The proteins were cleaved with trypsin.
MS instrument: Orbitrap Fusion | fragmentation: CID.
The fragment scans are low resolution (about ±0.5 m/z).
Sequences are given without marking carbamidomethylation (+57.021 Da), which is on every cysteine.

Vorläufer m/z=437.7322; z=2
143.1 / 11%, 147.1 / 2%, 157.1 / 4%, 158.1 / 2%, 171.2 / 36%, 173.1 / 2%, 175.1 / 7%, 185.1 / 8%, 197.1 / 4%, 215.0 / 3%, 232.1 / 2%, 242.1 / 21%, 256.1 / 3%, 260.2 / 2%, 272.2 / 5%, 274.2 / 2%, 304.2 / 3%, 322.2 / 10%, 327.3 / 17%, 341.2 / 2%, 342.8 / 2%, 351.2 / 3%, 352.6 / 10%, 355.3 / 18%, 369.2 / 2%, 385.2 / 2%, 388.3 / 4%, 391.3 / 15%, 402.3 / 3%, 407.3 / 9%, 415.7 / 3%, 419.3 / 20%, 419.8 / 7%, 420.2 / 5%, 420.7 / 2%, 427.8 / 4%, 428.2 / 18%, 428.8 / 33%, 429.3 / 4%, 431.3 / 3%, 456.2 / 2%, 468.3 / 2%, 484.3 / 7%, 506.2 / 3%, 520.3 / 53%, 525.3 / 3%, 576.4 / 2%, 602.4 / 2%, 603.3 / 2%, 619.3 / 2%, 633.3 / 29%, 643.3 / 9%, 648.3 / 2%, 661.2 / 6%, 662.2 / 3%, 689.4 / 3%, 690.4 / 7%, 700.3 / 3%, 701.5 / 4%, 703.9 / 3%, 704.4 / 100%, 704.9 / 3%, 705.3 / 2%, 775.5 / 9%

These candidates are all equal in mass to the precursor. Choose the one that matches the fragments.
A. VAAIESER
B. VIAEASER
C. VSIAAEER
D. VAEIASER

A; VAAIESER. Series b and y, matched ions: 15 for A, 8 for B, 5 for C and 10 for D.

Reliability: 99%
Labelled peaks: 143.1 a2; 157.1 y1-H2O; 171.2 b2; 175.1 y1; 242.1 b3; 304.2 y2; 327.3 a4; 352.6 y6++; 355.3 b4; 388.3 y7++; 391.3 y3; 428.8 parent-H2O++; 484.3 b5; 520.3 y4; 633.3 y5; 700.3 b7; 704.4 y6; 775.5 y7